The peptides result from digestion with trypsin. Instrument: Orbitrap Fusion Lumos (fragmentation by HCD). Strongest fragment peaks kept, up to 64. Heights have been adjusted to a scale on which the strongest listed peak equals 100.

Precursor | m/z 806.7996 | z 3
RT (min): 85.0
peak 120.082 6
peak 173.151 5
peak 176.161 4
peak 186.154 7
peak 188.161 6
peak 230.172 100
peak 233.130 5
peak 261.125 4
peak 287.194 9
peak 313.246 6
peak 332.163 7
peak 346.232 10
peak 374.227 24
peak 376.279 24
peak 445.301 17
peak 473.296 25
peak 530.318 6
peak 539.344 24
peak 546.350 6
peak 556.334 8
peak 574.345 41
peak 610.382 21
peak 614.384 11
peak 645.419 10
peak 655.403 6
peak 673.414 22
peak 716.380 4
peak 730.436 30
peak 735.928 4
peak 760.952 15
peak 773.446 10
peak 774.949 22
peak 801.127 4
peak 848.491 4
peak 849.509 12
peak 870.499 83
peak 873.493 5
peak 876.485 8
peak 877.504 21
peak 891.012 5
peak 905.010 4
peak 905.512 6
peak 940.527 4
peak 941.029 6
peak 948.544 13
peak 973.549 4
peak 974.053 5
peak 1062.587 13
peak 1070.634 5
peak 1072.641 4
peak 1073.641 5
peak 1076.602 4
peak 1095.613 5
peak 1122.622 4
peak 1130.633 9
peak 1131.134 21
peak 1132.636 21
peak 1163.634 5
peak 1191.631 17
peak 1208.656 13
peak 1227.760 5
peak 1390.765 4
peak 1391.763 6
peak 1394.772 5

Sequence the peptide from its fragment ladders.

For precursor m/z 806.7996 and charge 3+: neutral mass 2417.377 Da.

y ions read from the C-terminal end; the starting point is water plus a proton (19.018):
y1 376.279: +357.261 = K(+229.16)
y2 539.344: +163.065 = Y
y3 610.382: +71.038 = A
y4 773.446: +163.064 = Y
y5 870.499: +97.053 = P
y6 1227.760: +357.261 = K(+229.16)
Interval from the last y ion to the full peptide (MH+): 1190.62 = a gap that this step does not resolve

b series, N-terminal end first, starting from the mass of a proton (1.007):
b1 287.194: +286.187 = G with the terminal +229.16
b2 374.227: +87.033 = S
b3 473.296: +99.069 = V
b4 574.345: +101.049 = T
b5 673.414: +99.069 = V
b6 730.436: +57.022 = G
b7 877.504: +147.068 = F
b8 948.544: +71.040 = A
b9 1062.587: +114.043 = N
b10 1191.631: +129.044 = E

For the matched peptide, (tmt)-GSVTVGFANEK(tmt)PYAYK(tmt), the calculated mass is 2417.356 Da.

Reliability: very high, 99%
Matched peaks:
ion	m/z
immonium F	120.08
cleaved tag	230.17
internal-PY-CO	233.13
internal-PY	261.13
b1	287.19
internal-PYA	332.16
a2	346.23
b2	374.23
y1	376.28
a3	445.30
b3	473.30
y2	539.34
a4	546.35
b4-H2O	556.33
b4	574.35
y3	610.38
y6(2+)	614.38
a5	645.42
b5-H2O	655.40
b5	673.41
b6	730.44
y8(2+)	735.93
y4	773.45
b11(2+)	774.95
precursor-NH3(3+)	801.13
a7	849.51
y5	870.50
y11(2+)	873.49
b7	877.50
b13(2+)	905.01
b13(2+) isotope	905.51
b14(2+)	940.53
b14(2+) isotope	941.03
b8	948.54
y13(2+)	973.55
y13(2+) isotope	974.05
b9	1062.59
a10	1163.63
b10	1191.63
y6	1227.76